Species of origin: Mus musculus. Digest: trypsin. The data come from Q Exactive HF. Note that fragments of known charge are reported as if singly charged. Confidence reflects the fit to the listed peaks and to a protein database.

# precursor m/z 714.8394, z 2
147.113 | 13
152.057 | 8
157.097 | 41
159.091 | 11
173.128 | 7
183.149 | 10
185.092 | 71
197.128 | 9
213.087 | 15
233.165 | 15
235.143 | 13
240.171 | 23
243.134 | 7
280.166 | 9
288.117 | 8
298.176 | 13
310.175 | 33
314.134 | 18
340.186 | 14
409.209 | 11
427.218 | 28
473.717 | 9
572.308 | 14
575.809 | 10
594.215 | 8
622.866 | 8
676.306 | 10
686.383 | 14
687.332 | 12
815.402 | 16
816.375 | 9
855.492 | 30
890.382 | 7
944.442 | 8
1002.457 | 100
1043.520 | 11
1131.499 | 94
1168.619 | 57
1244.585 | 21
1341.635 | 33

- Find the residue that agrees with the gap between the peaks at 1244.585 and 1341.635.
  The gap amounts to 97.050; the matching residue is proline (P) at residue mass 97.053.

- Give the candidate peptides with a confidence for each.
  SPLEWEDYVYK (prob. 0.99)

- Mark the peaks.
  1002.46 = y7, 1131.50 = y8, 185.09 = b2, 157.10 = a2, 1341.64 = y10, 310.18 = y2, 427.22 = b4, 1244.59 = y9, 340.19 = int(PLE), 572.31 = y4, 298.18 = b3, 147.11 = y1, 687.33 = y5, 159.09 = immonium W, 409.21 = b4-H2O, 816.38 = y6, 280.17 = b3-H2O, 594.22 = int(WEDY), 243.13 = int(LE)

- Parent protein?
  Gem-associated protein 6 (Gemin6, Q9CX53), residues 8 to 18.